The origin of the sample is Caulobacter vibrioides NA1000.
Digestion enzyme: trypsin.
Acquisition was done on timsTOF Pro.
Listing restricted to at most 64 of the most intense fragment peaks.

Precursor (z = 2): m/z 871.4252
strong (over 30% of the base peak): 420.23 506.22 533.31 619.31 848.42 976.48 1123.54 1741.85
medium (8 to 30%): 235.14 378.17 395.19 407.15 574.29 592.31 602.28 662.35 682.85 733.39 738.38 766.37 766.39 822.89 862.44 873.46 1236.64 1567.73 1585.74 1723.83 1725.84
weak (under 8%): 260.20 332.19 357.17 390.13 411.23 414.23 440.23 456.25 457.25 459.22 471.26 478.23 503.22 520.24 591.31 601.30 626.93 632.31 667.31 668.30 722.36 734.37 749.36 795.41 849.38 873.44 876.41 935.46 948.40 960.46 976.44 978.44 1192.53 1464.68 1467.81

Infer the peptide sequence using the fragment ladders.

Neutral mass 1740.836 Da (precursor m/z 871.4252, 2+).

y series (read from the C-terminus; start 19.018, water plus a proton):
y2 260.20: +241.18 = a gap that could be K + L/I
y3 420.23: +160.03 = C(+57.02)
y4 533.31: +113.08 = L/I
y5 662.35: +129.04 = E
y6 733.39: +71.04 = A
y7 848.42: +115.03 = D
y8 976.48: +128.06 = Q
y9 1123.54: +147.06 = F
y10 1236.64: +113.10 = L/I
End of the y ladder to MH+: 505.20 = a gap of unknown composition

b ions: N-terminus first, starting mass one proton (1.007):
b(n) 378.17: +377.16 = a gap of unknown composition
b(n) 506.22: +128.05 = Q
b(n) 619.31: +113.09 = L/I
b(n) 766.37: +147.06 = F

Combined: [377.16]QLFQDAELC(cam)[241.18]. These steps give only the mass of each gap. Leu and Ile weigh the same, so both are written L.

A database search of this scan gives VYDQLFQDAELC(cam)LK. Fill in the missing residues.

VYD weighs 377.159, for the gap of 377.16.
LK weighs 241.179, for the gap of 241.18.
Whole peptide: calculated 1740.839 Da, measured 1740.836.

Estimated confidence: almost certain
Identified fragments:
- y2, 260.20
- y3, 420.23
- y4, 533.31
- y5, 662.35
- y6, 733.39
- y7, 848.42
- y8, 976.48
- y9, 1123.54
- y10, 1236.64
- y11++, 682.85
- b3, 378.17
- b4, 506.22
- b5, 619.31
- b6, 766.37
- b5-H2O, 601.30
- b5-NH3, 602.28
- b6-NH3, 749.36
- b10-NH3, 1192.53
- a2, 235.14
- a4, 478.23
- a6, 738.38
- precursor, 1741.85
- int YDQL, 520.24